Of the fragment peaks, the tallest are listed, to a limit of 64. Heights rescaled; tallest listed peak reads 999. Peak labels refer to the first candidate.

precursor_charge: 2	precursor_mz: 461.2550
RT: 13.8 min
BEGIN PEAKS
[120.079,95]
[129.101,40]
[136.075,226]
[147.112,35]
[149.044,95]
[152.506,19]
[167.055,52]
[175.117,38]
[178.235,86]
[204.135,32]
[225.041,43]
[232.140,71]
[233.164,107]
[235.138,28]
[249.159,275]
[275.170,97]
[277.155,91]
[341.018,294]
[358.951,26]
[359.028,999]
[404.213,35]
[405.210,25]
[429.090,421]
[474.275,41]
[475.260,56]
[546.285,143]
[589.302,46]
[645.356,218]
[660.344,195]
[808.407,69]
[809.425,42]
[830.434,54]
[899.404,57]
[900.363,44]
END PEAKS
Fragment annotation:
147.112 → y1 +K
204.135 → y2 +G
275.170 → y3 +A
404.213 → y4 +E
475.260 → y5 +A
546.285 → y6 +A
645.356 → y7 +V
808.407 → y8 +Y
277.155 → b2 +LY
129.101 → y1-H2O
249.159 → a2
405.210 → internal YVAA
136.075 → imm(Y)
Match: LYVAAEAGK, confident
PTMs: none
Calculated monoisotopic mass: 920.4967 Da
Matched intensity: 32%
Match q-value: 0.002
Observed mass: 920.495 Da
Residues whose order the peaks leave open: none

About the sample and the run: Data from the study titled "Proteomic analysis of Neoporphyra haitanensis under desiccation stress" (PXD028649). The sample was sourced from Pyropia haitanensis. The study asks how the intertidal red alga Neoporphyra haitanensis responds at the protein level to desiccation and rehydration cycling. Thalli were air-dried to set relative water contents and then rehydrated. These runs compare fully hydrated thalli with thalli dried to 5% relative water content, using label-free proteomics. Sample details: material: thalli; treatment: desiccation to 5% relative water content. Protease: trypsin. Fragmentation by HCD; spectra measured on Orbitrap Fusion Lumos.